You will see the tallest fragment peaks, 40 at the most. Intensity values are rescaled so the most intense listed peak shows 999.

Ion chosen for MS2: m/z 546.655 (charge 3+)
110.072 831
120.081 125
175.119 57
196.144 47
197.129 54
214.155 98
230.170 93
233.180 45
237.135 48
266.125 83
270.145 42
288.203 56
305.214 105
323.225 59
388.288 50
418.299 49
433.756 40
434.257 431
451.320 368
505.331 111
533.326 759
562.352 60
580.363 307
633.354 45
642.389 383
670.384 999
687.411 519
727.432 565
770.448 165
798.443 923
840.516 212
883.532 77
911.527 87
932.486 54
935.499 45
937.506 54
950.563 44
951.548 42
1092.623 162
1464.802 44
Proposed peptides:
1) (+304.21)-EVHQIFEK(+304.21) (confidence 0.99)
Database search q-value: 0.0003
Species: Python bivittatus
Order not shown by the fragments: none
Marked peaks: 110.072 -> imm(H), 120.081 -> imm(F), 237.135 -> VH internal, 266.125 -> HQ internal, 305.214 -> tag ion, 434.257 -> b(1), 451.320 -> y(1), 505.331 -> a(2), 533.326 -> b(2), 562.352 -> y(2)-18, 580.363 -> y(2), 642.389 -> a(3), 670.384 -> b(3), 727.432 -> y(3), 770.448 -> a(4), 798.443 -> b(4), 840.516 -> y(4), 883.532 -> a(5), 911.527 -> b(5), 950.563 -> y(5)-18, 951.548 -> y(5)-17

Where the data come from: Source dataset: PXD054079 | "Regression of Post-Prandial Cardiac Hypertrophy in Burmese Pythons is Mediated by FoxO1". This sample is of Python bivittatus origin. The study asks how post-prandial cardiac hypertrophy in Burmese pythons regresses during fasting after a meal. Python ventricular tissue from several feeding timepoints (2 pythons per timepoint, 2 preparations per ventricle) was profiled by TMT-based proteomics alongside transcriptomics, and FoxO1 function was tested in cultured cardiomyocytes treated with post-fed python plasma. Sample details: material: heart ventricle tissue; mixed: pooled feeding timepoints (TMT multiplex). Protein cleavage by trypsin. Instrument = Q Exactive HF-X. Multiply charged fragments may be listed at their singly charged m/z, since the data were charge-deconvoluted.